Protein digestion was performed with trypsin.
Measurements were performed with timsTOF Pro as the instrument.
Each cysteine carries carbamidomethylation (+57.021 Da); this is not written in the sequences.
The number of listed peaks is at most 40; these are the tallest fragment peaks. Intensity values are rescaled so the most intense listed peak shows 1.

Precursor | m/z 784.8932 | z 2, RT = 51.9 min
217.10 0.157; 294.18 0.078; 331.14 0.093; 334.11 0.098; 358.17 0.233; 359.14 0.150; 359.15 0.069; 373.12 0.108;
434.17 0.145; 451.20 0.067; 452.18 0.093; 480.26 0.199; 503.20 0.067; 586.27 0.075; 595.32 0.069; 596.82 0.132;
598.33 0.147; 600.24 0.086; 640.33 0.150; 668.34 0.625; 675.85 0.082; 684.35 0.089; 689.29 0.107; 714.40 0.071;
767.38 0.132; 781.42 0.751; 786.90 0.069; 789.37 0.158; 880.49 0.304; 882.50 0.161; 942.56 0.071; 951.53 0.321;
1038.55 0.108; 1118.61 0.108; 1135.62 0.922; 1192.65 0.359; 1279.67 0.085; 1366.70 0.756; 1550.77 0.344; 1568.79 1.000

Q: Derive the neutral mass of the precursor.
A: 1567.772 Da, i.e. (m/z − 1.00728) × 2.

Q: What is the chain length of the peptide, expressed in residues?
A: Residue count: 15.

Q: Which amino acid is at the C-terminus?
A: Lysine, i.e. K.

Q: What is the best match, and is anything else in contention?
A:
#1 AMSSGPSAVLSTWFK: 0.99

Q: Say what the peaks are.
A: 294.18: y2, 480.26: y3, 668.34: y5, 781.42: y6, 880.49: y7, 951.53: y8, 1038.55: y9, 1135.62: y10, 1192.65: y11, 596.82: y11^2, 1279.67: y12, 640.33: y12^2, 1366.70: y13, 434.17: b5, 689.29: b8, 359.14: b4-H2O, 600.24: b7-H2O

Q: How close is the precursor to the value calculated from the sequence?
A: The m/z should be 784.8925 in theory, so the error is +0.9 ppm.

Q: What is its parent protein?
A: 3-oxoacyl-[acyl-carrier-protein] synthase 1 (CCNA_03835, A0A0H3CCM3), residues 135 to 149.